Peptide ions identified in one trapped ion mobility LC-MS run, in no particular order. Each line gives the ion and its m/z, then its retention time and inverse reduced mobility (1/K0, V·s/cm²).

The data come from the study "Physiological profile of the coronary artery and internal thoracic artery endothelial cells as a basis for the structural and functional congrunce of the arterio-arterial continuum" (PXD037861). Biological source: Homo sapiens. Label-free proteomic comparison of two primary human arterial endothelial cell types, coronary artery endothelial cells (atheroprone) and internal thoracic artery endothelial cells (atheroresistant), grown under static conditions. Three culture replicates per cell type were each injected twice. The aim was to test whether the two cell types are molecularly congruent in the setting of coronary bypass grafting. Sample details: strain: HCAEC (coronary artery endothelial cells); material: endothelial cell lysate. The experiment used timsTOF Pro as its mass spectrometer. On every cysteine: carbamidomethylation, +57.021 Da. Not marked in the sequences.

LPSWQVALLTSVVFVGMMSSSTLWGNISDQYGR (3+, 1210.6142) RT 47.9 min; 1/K0 = 1.267
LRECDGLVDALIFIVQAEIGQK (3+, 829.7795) RT 47.2 min; 1/K0 = 1.086
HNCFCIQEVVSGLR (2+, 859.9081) RT 29.6 min; 1/K0 = 1.100
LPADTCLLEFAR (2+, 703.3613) RT 31.5 min; 1/K0 = 1.027
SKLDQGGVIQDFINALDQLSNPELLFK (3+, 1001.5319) RT 47.4 min; 1/K0 = 1.100
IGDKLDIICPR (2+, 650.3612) RT 20.1 min; 1/K0 = 0.989
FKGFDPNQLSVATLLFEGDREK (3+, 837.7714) RT 38.3 min; 1/K0 = 1.109
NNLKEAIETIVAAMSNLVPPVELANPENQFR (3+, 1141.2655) RT 47.4 min; 1/K0 = 1.116
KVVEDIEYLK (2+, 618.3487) RT 17.8 min; 1/K0 = 0.983
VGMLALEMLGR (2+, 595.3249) RT 34.8 min; 1/K0 = 0.917
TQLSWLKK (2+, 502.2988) RT 16.4 min; 1/K0 = 0.868
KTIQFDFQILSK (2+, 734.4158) RT 30.1 min; 1/K0 = 1.065
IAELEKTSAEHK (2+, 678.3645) RT 15.9 min; 1/K0 = 0.993
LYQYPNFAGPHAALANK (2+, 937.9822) RT 22.5 min; 1/K0 = 1.155
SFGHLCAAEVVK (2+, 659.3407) RT 20.7 min; 1/K0 = 0.983
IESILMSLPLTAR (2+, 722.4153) RT 37.2 min; 1/K0 = 1.030
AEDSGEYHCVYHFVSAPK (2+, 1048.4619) RT 18.9 min; 1/K0 = 1.228
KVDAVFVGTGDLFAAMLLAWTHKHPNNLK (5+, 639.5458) RT 44.9 min; 1/K0 = 0.940
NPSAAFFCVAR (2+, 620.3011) RT 24.3 min; 1/K0 = 0.924
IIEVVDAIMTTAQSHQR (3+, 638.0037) RT 33.5 min; 1/K0 = 0.908
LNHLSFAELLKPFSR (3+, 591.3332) RT 34.9 min; 1/K0 = 0.917
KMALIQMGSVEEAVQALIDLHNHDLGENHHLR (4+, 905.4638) RT 41.5 min; 1/K0 = 1.094
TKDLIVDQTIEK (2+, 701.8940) RT 15.9 min; 1/K0 = 1.009
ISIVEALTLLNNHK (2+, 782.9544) RT 39.7 min; 1/K0 = 1.119
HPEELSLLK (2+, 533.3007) RT 17.1 min; 1/K0 = 0.893
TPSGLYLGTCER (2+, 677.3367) RT 18.2 min; 1/K0 = 0.988
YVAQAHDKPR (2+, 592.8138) RT 5.9 min; 1/K0 = 0.940
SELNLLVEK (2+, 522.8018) RT 22.9 min; 1/K0 = 0.872
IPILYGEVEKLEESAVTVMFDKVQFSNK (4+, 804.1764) RT 46.8 min; 1/K0 = 1.027
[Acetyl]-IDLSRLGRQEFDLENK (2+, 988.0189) RT 36.4 min; 1/K0 = 1.177
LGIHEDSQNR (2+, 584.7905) RT 7.8 min; 1/K0 = 0.907
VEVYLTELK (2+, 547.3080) RT 24.2 min; 1/K0 = 0.883
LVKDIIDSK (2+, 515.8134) RT 12.9 min; 1/K0 = 0.897
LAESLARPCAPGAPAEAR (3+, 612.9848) RT 15.7 min; 1/K0 = 0.864
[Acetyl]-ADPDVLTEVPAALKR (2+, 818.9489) RT 32.1 min; 1/K0 = 1.111
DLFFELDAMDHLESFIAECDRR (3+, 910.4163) RT 46.6 min; 1/K0 = 1.114
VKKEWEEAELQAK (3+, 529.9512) RT 12.5 min; 1/K0 = 0.857
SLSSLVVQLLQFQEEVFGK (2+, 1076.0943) RT 47.4 min; 1/K0 = 1.253
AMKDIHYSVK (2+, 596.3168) RT 10.0 min; 1/K0 = 0.957
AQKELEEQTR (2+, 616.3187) RT 6.6 min; 1/K0 = 0.919
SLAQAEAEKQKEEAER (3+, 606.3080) RT 9.2 min; 1/K0 = 0.901